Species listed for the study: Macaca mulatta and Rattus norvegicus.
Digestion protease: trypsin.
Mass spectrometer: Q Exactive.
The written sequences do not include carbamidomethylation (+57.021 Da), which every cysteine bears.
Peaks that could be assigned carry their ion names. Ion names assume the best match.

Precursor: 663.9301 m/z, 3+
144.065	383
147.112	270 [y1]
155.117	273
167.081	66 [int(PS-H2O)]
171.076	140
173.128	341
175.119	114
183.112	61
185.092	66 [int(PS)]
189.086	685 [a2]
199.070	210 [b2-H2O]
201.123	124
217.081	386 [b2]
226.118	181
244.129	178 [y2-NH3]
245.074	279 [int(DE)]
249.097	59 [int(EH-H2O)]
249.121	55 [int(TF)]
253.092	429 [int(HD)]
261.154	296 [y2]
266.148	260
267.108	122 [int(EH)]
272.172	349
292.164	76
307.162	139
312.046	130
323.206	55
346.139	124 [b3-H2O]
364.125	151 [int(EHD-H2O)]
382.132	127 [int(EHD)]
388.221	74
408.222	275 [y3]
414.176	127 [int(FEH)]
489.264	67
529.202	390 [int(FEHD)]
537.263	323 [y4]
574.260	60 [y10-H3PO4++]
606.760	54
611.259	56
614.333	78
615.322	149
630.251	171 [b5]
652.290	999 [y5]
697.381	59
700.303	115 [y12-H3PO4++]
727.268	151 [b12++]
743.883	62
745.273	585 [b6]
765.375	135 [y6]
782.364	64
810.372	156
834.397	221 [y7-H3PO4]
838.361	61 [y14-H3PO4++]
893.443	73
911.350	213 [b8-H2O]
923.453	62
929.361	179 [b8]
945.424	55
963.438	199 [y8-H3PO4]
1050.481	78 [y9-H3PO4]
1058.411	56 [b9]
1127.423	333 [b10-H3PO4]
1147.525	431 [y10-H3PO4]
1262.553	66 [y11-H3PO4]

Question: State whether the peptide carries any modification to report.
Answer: Yes, it carries phosphorylation on S10.

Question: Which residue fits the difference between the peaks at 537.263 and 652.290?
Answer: That is a gap of 115.027, so it matches aspartate (D) (residue mass 115.027).

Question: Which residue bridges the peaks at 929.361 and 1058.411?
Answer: They sit 129.050 apart, and that matches glutamate (E) (residue mass 129.043).

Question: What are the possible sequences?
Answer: DTFEHDPSES(ph)IDEFNK
Probability: 95%
Other candidates: -